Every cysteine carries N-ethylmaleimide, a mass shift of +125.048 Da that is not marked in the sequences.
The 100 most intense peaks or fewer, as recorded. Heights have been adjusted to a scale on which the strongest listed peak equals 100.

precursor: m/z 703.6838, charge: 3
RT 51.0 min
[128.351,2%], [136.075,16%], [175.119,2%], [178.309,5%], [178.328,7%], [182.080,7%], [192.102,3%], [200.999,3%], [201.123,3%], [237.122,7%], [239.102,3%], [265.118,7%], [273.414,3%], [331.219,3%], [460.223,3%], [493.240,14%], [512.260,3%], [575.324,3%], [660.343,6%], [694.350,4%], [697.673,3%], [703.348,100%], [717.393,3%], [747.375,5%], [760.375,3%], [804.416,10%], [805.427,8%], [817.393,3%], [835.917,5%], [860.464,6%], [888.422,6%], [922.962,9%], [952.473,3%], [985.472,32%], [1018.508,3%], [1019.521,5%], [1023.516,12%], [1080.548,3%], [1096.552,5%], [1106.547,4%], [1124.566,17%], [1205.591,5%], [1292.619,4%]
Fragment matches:
136.075	imm(Y)
182.080	y1
201.123	LS internal
237.122	a2
239.102	y2
265.118	b2
493.240	y10(2+)
512.260	b9(2+)
697.673	parent-H2O(3+)
760.375	y7
817.393	y8
835.917	b16(2+)
888.422	y9
922.962	y18(2+)
952.473	b8
985.472	y10
1023.516	b9
1106.547	b10-H2O
1124.566	b10
Leading candidate: YTLSRPYAATPAGPHSLSGY
ID confidence: 99%
PTMs: none
Elemental formula: C96H141N25O29
Calculated monoisotopic mass: 2108.0327 Da
Error: -1.5 ppm
Backbone bonds with an ion: 10 of 19
Cleavage: one end was not made by the enzyme
Residues whose order the peaks leave open: Y1-T2, L3-A8, P14-S16, L17-S18

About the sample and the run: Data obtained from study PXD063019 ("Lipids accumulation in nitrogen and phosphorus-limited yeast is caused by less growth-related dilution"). The study's record names Yarrowia lipolytica and Rhodotorula toruloides. Recorded for this sample: strain: IFO0880; material: cells; method: label-free data-dependent acquisition, Orbitrap Fusion Lumos. The protease used was trypsin. Method used for fragmentation: HCD.